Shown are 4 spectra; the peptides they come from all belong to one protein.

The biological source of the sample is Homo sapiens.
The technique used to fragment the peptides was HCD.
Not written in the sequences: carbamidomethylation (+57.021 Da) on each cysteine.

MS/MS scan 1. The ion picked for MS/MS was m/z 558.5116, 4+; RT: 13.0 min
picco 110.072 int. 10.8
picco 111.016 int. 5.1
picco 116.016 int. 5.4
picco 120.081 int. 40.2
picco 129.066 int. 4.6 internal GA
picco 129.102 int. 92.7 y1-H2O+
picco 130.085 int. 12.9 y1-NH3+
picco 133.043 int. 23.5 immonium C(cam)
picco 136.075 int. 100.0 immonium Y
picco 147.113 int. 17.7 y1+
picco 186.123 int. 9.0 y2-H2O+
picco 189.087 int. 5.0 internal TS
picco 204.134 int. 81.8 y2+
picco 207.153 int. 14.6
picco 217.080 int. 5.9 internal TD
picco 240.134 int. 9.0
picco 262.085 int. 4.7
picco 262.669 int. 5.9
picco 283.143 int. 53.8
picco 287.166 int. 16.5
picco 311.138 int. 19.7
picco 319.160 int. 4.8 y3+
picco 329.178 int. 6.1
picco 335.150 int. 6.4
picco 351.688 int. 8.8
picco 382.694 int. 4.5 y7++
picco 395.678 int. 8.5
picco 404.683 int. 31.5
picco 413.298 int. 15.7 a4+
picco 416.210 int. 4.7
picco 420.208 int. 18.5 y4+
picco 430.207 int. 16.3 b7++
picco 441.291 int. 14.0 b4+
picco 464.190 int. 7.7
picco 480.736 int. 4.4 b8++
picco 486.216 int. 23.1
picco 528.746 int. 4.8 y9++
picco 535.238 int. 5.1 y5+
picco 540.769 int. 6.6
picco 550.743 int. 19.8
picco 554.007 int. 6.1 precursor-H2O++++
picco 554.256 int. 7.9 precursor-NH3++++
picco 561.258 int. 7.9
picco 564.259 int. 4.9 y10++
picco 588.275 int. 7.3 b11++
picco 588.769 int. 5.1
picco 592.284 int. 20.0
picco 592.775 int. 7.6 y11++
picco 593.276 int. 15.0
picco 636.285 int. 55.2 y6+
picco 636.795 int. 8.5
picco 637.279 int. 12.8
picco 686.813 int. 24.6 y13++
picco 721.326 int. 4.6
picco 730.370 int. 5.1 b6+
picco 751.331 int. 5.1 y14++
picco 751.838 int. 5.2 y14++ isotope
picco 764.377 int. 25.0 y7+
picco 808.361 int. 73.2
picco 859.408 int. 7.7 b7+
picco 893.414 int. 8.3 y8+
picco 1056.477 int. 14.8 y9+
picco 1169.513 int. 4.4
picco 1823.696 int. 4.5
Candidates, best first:
* RKGVCEETSGAYEKTDTDGK (99%)

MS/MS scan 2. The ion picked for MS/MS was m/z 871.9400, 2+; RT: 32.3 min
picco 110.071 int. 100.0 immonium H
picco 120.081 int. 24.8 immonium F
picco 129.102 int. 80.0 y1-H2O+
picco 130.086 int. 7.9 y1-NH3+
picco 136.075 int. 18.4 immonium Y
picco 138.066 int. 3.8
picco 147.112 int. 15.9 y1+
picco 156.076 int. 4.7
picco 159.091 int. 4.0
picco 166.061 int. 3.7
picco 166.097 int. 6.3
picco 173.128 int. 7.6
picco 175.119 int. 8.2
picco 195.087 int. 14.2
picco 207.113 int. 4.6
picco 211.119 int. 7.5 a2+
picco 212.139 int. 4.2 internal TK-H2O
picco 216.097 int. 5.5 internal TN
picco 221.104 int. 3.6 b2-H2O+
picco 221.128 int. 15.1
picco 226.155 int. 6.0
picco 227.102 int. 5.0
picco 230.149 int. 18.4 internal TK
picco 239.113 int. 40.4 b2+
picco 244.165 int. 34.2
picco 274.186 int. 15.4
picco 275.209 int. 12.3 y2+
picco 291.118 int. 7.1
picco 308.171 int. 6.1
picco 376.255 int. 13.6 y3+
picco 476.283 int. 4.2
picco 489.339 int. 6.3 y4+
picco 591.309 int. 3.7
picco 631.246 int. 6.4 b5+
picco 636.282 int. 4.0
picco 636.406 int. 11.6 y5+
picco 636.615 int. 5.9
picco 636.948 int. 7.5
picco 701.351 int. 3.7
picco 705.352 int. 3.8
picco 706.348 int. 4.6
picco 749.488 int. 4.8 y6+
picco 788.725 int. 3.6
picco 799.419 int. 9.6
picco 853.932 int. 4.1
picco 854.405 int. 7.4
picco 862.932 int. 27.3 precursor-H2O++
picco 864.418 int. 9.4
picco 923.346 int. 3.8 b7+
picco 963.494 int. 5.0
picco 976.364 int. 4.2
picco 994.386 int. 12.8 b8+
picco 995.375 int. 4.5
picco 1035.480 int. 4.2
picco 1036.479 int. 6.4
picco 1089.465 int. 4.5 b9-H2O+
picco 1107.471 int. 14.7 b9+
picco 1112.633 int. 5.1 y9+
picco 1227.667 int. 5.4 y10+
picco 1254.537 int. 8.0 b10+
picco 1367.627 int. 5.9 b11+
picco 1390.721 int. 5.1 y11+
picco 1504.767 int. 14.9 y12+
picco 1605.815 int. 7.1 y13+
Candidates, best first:
* HTNYDEYAIFLTKK (99%)

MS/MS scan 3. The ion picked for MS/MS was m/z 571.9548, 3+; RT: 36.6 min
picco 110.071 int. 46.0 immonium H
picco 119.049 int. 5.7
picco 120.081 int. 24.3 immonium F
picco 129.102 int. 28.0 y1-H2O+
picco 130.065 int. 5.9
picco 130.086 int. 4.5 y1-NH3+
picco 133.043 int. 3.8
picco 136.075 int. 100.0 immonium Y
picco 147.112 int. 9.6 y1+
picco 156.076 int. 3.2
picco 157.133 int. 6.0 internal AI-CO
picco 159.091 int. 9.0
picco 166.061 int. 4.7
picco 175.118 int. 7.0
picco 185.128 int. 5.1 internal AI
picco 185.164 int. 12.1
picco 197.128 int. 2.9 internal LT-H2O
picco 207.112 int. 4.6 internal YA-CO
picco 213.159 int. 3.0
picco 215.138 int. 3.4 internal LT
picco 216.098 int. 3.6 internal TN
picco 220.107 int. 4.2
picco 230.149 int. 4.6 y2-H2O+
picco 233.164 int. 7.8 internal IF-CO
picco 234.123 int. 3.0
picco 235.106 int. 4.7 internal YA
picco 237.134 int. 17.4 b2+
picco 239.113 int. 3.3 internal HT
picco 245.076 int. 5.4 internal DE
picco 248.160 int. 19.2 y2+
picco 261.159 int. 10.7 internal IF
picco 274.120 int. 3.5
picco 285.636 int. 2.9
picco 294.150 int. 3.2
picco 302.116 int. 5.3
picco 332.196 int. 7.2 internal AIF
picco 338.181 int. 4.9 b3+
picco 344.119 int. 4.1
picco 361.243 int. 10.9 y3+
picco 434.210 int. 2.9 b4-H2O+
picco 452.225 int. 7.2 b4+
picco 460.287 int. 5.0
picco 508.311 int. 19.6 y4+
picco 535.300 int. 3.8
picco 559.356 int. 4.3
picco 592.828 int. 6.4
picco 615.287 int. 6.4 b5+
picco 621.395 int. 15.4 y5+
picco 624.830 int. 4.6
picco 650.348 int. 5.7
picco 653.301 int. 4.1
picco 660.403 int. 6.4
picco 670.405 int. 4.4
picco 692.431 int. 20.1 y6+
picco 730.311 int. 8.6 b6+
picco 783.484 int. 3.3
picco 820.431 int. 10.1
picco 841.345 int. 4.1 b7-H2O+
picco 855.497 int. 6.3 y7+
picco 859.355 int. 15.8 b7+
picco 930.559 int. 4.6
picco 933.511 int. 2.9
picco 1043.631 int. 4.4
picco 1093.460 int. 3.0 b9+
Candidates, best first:
* VHTNYDEYAIFLTK (99%)

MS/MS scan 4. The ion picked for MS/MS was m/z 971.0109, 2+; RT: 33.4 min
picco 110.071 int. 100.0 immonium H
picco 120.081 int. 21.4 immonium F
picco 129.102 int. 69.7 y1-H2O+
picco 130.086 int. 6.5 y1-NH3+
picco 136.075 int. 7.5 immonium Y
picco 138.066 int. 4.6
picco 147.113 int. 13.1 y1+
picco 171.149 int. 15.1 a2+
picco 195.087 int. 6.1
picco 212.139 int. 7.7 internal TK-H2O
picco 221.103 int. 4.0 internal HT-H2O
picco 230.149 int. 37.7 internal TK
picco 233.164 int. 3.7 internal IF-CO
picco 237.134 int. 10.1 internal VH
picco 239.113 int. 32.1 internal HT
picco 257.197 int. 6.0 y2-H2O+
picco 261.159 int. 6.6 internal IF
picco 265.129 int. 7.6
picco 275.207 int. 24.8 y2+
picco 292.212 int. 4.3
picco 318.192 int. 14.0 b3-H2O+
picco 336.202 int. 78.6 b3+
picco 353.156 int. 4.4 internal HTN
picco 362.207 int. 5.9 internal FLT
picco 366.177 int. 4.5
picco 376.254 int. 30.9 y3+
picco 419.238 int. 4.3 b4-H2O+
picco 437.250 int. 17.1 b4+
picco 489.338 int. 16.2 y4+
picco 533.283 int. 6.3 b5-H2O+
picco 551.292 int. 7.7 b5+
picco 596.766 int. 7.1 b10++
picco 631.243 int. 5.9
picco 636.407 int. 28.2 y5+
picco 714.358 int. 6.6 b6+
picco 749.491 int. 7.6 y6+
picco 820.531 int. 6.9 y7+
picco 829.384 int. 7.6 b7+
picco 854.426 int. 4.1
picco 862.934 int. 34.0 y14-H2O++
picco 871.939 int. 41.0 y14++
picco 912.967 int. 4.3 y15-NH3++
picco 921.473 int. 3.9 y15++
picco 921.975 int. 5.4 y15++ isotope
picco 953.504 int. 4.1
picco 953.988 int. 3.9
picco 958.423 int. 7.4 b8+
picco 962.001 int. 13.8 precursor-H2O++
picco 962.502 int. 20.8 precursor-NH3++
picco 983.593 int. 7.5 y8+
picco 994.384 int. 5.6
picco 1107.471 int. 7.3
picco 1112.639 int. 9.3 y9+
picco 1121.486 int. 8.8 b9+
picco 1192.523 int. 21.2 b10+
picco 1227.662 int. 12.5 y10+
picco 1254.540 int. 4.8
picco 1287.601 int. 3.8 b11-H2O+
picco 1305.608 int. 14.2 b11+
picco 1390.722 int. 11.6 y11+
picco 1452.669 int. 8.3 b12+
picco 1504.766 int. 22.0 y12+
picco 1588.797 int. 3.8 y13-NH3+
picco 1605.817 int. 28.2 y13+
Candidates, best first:
* VVHTNYDEYAIFLTKK (99%)

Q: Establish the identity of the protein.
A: Protein AMBP (AMBP, P02760).

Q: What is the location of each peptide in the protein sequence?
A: RKGVCEETSGAYEKTDTDGK (87-106), VVHTNYDEYAIFLTKK (122-137), VHTNYDEYAIFLTK (123-136), HTNYDEYAIFLTKK (124-137).

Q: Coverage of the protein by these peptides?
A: That is 36 of 352 residues, so 10%.